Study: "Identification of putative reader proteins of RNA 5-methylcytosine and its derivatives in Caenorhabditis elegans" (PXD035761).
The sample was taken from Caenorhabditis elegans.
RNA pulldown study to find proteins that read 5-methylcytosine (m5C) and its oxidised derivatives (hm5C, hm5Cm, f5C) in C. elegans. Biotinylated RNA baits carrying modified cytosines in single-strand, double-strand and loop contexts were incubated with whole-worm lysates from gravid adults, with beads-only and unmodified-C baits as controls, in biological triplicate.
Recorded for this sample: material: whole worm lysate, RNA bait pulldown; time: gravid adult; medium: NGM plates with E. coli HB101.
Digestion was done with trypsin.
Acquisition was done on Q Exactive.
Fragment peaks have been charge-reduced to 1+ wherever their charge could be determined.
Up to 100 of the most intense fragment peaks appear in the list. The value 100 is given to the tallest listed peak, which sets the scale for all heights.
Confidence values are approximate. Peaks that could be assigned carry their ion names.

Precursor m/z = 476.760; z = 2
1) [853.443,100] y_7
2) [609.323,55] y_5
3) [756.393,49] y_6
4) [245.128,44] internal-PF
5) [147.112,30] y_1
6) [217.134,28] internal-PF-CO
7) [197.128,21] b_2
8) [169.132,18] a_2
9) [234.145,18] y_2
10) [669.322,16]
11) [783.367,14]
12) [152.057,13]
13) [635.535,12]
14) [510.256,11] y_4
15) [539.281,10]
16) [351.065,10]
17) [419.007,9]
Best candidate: VPFVFESK
Reliability: very high
Molecular formula: C47H69N9O12
Theoretical neutral mass: 951.5066 Da
Matched intensity: 82%
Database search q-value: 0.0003
Taxon: Caenorhabditis elegans